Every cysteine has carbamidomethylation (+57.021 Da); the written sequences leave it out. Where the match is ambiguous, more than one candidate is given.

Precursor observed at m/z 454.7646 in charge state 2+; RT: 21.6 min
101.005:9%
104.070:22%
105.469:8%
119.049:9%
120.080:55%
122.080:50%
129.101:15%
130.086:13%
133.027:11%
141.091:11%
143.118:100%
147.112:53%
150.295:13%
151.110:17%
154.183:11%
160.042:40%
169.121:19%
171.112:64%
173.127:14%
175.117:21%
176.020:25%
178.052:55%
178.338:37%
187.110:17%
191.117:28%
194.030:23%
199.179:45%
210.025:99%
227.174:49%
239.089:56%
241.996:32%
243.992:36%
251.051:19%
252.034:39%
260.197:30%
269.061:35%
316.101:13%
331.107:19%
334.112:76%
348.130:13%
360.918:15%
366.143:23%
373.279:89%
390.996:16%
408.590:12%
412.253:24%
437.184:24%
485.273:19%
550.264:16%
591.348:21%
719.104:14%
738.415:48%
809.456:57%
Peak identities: 147.112: y1 +K; 260.197: y2 +I; 373.279: y3 +I; 591.348: y4 +W(diox); 738.415: y5 +F; 809.456: y6 +A; 171.112: b2 +VA; 129.101: y1-H2O; 130.086: y1-NH3; 143.118: a2; 437.184: int(AFW(diox)); 550.264: int(AFW(diox)I); 120.080: F immonium
Best match: VAFW(diox)IIK - 90%
PTMs: dioxidation on W4; Monoisotopic mass: 907.5167 Da; Precursor error: -2.3 ppm; Share of listed intensity explained: 35%; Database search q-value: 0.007; Organism: Homo sapiens; Observed mass: 907.515 Da; Residues whose order the peaks leave open: none

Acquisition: The biological material was derived from Homo sapiens. Experimental condition: material: sperm; extract: acid-extracted protamines, gel bands of protamine 1 and 2. The proteins were cleaved with trypsin. Note that the instrument was Orbitrap Fusion Lumos.